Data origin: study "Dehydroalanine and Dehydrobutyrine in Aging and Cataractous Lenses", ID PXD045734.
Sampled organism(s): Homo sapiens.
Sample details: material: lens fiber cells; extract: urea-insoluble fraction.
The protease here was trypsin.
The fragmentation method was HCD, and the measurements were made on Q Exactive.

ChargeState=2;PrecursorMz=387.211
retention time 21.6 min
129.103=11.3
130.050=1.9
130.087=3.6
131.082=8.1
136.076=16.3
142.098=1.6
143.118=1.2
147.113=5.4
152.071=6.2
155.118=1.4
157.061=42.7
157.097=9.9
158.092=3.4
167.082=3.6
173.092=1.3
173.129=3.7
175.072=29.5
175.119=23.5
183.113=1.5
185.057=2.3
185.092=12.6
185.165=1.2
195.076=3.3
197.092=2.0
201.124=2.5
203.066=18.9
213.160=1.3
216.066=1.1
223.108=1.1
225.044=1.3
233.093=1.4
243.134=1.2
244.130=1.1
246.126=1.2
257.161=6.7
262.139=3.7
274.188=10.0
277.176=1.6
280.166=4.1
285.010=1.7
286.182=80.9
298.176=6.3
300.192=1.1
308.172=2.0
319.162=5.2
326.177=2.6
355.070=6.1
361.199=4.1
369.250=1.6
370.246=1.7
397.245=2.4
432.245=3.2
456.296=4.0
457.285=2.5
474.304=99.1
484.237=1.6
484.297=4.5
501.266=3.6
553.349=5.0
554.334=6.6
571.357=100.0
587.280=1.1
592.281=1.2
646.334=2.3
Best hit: SDPSIVR
Confidence in the match: probable
Modified residues: none
Theoretical neutral mass: 772.4079 Da
Explained intensity: 73%
Bonds covered: 4 of 6
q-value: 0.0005
Precursor neutral mass: 772.407 Da
Order not fixed by the main ion series: S1-D2, S4-I5
Peaks accounted for:
* 157.097 = PS-CO internal
* 158.092 = y1-NH3
* 167.082 = PS-H2O internal
* 173.129 = SI-CO internal
* 175.072 = a2
* 175.119 = y1
* 183.113 = SI-H2O internal
* 185.057 = b2-H2O
* 185.092 = PS internal
* 185.165 = IV-CO internal
* 201.124 = SI internal
* 203.066 = b2
* 213.160 = IV internal
* 257.161 = y2-NH3
* 274.188 = y2
* 277.176 = y5-H2O++
* 280.166 = PSI-H2O internal
* 286.182 = y5++
* 298.176 = PSI internal
* 300.192 = SIV internal
* 370.246 = y3-NH3
* 397.245 = PSIV internal
* 456.296 = y4-H2O
* 474.304 = y4
* 553.349 = y5-H2O
* 554.334 = y5-NH3
* 571.357 = y5